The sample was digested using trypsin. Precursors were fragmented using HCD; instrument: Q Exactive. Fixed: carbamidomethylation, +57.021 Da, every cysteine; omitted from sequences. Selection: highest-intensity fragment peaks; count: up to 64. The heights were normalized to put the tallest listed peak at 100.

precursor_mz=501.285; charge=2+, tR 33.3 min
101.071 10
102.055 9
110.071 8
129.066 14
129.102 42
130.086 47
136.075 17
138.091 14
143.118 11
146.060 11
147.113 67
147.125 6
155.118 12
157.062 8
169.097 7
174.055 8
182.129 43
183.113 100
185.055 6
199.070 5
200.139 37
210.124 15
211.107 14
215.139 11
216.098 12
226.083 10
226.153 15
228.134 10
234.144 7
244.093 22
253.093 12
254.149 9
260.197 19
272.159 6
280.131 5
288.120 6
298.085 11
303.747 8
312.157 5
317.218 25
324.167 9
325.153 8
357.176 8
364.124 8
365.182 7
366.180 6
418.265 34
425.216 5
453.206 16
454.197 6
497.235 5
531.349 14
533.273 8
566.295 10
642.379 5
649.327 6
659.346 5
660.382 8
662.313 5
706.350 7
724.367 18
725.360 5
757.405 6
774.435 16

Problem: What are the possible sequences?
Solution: QVNELTGIK
Certainty: 99%
Next best: none

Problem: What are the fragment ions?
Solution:
147.11 → y1 +K
260.20 → y2 +I
317.22 → y3 +G
418.27 → y4 +T
531.35 → y5 +L
774.44 → y7 +NE
228.13 → b2 +QV
129.10 → y1-H2O
130.09 → y1-NH3
642.38 → y6-H2O
757.41 → y7-NH3
210.12 → b2-H2O
211.11 → b2-NH3
324.17 → b3-H2O
325.15 → b3-NH3
453.21 → b4-H2O
454.20 → b4-NH3
566.30 → b5-H2O
724.37 → b7-H2O
101.07 → a1
200.14 → a2
215.14 → LT internal
216.10 → NE-CO internal
226.08 → NE-H2O internal
244.09 → NE internal
254.15 → LTG-H2O internal
272.16 → LTG internal
357.18 → NEL internal
102.06 → imm. E

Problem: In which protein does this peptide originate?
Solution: 26S proteasome regulatory subunit 7 (Rpt1, Q7KMQ0), residues 58 to 66.

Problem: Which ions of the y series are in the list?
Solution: y1, y2, y3, y4, y5 and y7.

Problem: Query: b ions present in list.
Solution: b2.